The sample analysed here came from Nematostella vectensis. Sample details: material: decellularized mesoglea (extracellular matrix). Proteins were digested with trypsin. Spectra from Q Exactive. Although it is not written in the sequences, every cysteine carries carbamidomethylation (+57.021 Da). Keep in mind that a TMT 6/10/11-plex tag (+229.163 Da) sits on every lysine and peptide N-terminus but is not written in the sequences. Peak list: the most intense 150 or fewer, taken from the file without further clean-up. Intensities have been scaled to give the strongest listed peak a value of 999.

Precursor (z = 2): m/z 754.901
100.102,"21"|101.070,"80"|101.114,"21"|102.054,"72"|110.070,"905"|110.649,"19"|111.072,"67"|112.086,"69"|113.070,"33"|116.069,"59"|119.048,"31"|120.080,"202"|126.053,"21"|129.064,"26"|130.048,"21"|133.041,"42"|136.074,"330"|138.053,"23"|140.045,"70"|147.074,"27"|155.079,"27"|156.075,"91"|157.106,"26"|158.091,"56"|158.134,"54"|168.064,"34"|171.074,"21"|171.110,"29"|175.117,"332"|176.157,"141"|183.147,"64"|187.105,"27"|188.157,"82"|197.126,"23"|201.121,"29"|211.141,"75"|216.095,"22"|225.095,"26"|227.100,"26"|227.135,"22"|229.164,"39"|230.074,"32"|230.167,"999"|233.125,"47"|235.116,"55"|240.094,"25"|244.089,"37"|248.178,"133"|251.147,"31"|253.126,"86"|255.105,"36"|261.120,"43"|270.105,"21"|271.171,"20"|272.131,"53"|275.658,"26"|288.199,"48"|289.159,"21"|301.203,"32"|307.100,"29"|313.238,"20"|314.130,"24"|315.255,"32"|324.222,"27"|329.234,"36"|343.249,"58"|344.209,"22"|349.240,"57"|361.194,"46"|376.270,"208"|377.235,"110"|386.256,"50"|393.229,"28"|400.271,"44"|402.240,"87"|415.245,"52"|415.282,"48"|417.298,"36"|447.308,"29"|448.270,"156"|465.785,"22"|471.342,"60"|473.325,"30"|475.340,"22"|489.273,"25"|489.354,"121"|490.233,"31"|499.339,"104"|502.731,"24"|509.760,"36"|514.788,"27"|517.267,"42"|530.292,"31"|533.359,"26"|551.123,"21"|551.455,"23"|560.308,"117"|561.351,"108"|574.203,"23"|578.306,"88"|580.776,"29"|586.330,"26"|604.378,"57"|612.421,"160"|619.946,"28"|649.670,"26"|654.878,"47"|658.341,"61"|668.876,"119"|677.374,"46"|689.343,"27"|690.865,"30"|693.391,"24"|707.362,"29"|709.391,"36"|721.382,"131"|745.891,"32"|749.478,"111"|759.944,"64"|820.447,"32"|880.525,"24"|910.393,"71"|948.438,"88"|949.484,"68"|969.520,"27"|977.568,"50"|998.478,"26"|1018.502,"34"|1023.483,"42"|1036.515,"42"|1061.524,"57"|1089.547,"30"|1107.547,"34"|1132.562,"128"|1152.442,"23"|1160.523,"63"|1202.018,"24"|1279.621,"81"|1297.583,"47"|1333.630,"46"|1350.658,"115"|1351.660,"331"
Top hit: FALCVESALNR
Assignment confidence: 0.99
Molecular formula: C63[13C]4H110N17[15N]O19S
Theoretical neutral mass: 1507.8020 Da
Intensity explained: 33%
Backbone bonds with an ion: 10 of 10
Neutral mass: 1507.787 Da
Explained peaks: 230.167 [tag ion]; 175.117 [y1]; 120.080 [immonium F]; 448.270 [b2]; 721.382 [b4]; 1132.562 [y10]; 560.308 [y5]; 377.235 [b1]; 561.351 [b3]; 948.438 [y8]; 402.240 [y3]; 102.054 [immonium E]; 112.086 [immonium R-NH3]; 949.484 [b6]; 1061.524 [y9]; 349.240 [a1]; 158.091 [y1-NH3]; 272.131 [y2-NH3]; 1036.515 [b7]; 133.041 [immonium C(cam)]; 1018.502 [b7-H2O]; 1107.547 [b8]; 820.447 [b5]; 745.891 [prec-H2O++]; 1089.547 [b8-H2O]; 689.343 [y6]; 533.359 [a3]; 157.106 [y1-H2O]; 289.159 [y2]